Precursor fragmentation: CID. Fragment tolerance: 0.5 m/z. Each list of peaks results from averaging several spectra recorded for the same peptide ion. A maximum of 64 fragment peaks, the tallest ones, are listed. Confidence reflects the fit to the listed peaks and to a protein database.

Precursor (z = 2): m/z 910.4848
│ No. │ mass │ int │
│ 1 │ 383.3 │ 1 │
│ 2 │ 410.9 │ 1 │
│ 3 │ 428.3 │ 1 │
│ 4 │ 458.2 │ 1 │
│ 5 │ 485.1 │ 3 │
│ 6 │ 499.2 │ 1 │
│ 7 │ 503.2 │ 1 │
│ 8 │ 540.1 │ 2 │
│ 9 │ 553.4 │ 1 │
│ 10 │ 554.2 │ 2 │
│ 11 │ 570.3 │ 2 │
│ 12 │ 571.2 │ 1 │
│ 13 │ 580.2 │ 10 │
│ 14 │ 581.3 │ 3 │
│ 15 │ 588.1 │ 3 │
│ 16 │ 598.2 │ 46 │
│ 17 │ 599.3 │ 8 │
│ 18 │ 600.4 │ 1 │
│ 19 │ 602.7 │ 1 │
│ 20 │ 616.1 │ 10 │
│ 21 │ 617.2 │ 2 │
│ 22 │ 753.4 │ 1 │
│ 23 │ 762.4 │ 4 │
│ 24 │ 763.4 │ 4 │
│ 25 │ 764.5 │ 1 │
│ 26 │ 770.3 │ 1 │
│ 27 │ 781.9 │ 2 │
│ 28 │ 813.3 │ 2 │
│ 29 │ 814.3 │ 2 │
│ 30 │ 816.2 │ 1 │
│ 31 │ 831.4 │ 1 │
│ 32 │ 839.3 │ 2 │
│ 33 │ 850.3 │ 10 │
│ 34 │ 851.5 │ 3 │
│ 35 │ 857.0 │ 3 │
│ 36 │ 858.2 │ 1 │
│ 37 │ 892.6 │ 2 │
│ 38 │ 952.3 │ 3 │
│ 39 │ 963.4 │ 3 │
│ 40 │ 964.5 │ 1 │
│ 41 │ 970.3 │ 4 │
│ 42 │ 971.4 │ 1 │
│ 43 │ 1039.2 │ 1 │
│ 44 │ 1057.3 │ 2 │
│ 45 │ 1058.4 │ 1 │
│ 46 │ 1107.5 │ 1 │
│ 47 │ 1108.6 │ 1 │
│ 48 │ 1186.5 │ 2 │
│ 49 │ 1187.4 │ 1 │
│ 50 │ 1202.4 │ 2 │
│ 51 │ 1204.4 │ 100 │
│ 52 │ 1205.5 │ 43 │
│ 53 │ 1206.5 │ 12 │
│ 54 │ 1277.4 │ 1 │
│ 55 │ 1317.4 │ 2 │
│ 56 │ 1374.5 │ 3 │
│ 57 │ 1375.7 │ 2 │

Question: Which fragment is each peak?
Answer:
1204.4  y12
598.2  b7-H2O
1205.5  y12 iso1
850.3  y8
616.1  b7
599.3  b7-H2O iso1
763.4  y7
970.3  b11
588.1  a7
952.3  b11-H2O
1374.5  y14
963.4  y9
554.2  y11^2+
1375.7  y14 iso1
1057.3  b12
617.2  b7 iso1
764.5  y7 iso1
971.4  b11 iso1
1058.4  b12 iso1
964.5  y9 iso1

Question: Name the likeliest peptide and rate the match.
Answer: GTVGMGIPGSISPYTGVVK, 99%

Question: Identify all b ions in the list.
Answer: b7, b11 and b12.

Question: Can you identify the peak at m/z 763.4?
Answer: m/z 763.4 is assigned as y7, that is, the last 7 residues (PYTGVVK), charge 1+.

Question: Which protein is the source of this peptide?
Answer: Fructokinase (mak, P23917), residues 58 to 76.

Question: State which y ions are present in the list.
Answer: y7, y8, y9, y11, y12 and y14.